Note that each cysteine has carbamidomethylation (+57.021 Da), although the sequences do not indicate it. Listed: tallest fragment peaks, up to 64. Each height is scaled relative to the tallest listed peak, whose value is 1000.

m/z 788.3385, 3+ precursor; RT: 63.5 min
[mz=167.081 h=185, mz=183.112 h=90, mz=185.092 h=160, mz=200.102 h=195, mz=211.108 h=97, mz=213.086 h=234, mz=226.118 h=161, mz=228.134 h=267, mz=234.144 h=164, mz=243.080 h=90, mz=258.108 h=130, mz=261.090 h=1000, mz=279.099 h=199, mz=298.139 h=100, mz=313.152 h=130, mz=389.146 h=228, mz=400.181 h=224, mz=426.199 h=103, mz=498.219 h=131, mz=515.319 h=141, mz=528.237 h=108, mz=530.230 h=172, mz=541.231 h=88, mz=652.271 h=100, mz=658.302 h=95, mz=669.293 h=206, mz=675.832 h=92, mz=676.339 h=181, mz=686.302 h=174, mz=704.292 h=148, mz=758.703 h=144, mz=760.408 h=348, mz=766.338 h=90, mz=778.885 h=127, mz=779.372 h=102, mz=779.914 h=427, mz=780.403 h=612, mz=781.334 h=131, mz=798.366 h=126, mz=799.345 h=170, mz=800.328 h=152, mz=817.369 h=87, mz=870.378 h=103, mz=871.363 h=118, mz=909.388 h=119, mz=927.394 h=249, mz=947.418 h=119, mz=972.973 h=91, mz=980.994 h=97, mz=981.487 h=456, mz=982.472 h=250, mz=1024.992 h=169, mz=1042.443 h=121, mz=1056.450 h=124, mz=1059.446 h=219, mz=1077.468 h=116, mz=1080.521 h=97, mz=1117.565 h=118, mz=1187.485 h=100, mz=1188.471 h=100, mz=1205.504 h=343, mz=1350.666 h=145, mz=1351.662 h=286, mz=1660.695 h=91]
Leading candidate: LNEGNSAMANGVEEKDPEAQEM
Match probability: 0.90
PTMs: none
Calculated monoisotopic mass: 2362.0053 Da
Mass error: -4.9 ppm
Matched intensity: 38%
Cleavages seen: 8 of 21
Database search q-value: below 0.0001
Fragment ions: 261.090: y2-H2O, 1205.504: y10, 228.134: b2, 389.146: y3-H2O, 1059.446: b11, 669.293: b7-NH3, 279.099: y2, 686.302: b7, 799.345: b8-H2O, 800.328: b8-NH3, 704.292: y6, 1042.443: b11-NH3, 909.388: y17-H2O^2, 947.418: y8, 871.363: b9-NH3, 528.237: b5, 870.378: b9-H2O, 426.199: int. PEAQ, 1187.485: y10-H2O, 298.139: int. PEA, 1188.471: y10-NH3, 211.108: b2-NH3, 1660.695: y15-NH3
Likely interfering peptide: SPQSPDVGEIPHNSGVEDAPISK (3+, m/z 787.38): 185.092: b2, 234.144: y2, 313.152: b3, 400.181: b4, 515.319: y5, 1350.666: y13

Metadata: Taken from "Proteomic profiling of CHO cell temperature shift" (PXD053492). Material from Cricetulus griseus was analysed. Conditions of this sample: strain: CHO-K1 (monoclonal antibody producing); material: cells; medium: SFM-II; treatment: temperature shift to 31 °C. The proteins had been digested by trypsin. Measured on Orbitrap Eclipse (HCD).